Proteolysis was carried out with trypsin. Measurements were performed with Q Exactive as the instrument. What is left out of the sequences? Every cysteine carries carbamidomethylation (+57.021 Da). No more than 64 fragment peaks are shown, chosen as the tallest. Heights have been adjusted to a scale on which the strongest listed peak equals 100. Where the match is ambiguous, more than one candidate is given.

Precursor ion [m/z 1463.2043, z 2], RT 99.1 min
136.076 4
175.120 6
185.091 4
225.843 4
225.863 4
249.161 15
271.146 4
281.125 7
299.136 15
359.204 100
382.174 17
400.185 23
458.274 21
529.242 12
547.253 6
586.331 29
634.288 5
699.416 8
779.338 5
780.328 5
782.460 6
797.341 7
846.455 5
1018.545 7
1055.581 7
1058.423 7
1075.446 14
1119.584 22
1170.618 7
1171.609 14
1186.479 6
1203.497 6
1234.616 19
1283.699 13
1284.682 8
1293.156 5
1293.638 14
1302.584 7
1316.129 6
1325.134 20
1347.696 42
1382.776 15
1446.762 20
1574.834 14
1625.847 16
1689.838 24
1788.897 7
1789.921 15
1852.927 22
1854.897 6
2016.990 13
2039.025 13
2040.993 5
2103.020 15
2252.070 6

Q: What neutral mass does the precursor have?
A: Multiplying (m/z − 1.00728) by 2 gives a neutral mass of 2924.394 Da.

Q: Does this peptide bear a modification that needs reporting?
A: Yes, the peptide carries oxidation on M19.

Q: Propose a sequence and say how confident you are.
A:
- YIPSNTFSYYDQVLDTTAM[+15.9949]LGAVPSR	99%

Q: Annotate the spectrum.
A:
136.076  imm(Y)
175.120  y1
185.091  internal PS
249.161  a2
281.125  internal PSN-H2O
299.136  internal PSN
359.204  y3
400.185  internal PSNT
458.274  y4
547.253  internal PSNTF
586.331  y6
634.288  internal PSNTFS
699.416  y7
782.460  y8-CH4SO
846.455  y8
1018.545  y10
1055.581  y11-CH4SO
1119.584  y11
1170.618  y12-CH4SO
1234.616  y12
1283.699  y13-CH4SO
1316.129  y24-H2O++
1325.134  y24++
1347.696  y13
1382.776  y14-CH4SO
1446.762  y14
1574.834  y15
1625.847  y16-CH4SO
1689.838  y16
1852.927  y17
2039.025  y19-CH4SO
2103.020  y19

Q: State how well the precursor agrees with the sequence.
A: The computed m/z is 1463.2024; the error is therefore +1.3 ppm.

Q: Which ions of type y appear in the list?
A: y1, y3, y4, y6, y7, y8, y10, y11, y12, y13, y14, y15, y16, y17, y19 and y24.

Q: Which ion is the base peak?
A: That peak, m/z 359.204, is y3: the last 3 residues (PSR), charge 1+.

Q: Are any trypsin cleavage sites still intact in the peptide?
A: No site was missed.